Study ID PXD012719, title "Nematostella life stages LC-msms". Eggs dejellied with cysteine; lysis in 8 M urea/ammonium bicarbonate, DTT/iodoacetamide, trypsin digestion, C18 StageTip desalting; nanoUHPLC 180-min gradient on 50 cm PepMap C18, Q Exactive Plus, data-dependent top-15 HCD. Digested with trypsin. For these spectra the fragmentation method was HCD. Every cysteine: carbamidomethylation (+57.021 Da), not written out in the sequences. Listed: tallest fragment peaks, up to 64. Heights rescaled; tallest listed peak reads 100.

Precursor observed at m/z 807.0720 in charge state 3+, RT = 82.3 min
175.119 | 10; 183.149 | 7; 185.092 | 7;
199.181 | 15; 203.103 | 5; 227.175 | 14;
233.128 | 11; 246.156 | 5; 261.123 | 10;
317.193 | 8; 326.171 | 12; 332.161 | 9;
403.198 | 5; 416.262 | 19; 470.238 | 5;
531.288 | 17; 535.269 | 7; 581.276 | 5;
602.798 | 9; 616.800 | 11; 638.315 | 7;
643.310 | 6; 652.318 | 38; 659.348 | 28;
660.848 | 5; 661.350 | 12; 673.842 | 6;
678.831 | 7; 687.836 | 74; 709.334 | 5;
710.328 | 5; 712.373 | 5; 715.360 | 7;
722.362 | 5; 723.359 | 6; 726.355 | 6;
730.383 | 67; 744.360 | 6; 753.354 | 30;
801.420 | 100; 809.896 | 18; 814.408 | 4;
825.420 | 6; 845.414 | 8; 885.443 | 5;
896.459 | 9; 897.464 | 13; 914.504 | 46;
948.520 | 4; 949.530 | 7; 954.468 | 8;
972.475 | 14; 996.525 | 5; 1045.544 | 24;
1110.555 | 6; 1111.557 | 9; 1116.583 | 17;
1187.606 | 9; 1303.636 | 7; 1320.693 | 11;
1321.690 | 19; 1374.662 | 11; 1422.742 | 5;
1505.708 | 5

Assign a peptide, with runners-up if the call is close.
VKADRDEASPYAAMLAAQDVAAR - 99%

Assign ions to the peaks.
{"y1": 175.12, "int. SP": 185.09, "int. PY-CO": 233.13, "y2": 246.16, "int. PY": 261.12, "y3": 317.19, "int. PYA": 332.16, "int. PYAA": 403.20, "y4": 416.26, "y5": 531.29, "b10++": 535.27, "b11++": 616.80, "b12-H2O++": 643.31, "b12++": 652.32, "y6": 659.35, "b13-H2O++": 678.83, "b13++": 687.84, "y7-H2O": 712.37, "y14-H2O++": 715.36, "y7": 730.38, "b14++": 753.35, "y8": 801.42, "b15++": 809.90, "b7": 814.41, "b16++": 845.41, "b8": 885.44, "y9": 914.50, "b9-H2O": 954.47, "b9": 972.48, "y10": 1045.54, "y11": 1116.58, "b12": 1303.64, "b13": 1374.66, "b14": 1505.71}

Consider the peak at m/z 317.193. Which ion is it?
What appears at m/z 317.193 is y3, namely the last 3 residues (AAR), charge 1+.

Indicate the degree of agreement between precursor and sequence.
The theoretical m/z is 807.0727, which gives an error of -0.8 ppm.

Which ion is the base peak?
The ion at m/z 801.420 is y8, corresponding to the last 8 residues (AAQDVAAR), charge 1+.

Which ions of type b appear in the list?
b7, b8, b9, b10, b11, b12, b13, b14, b15 and b16.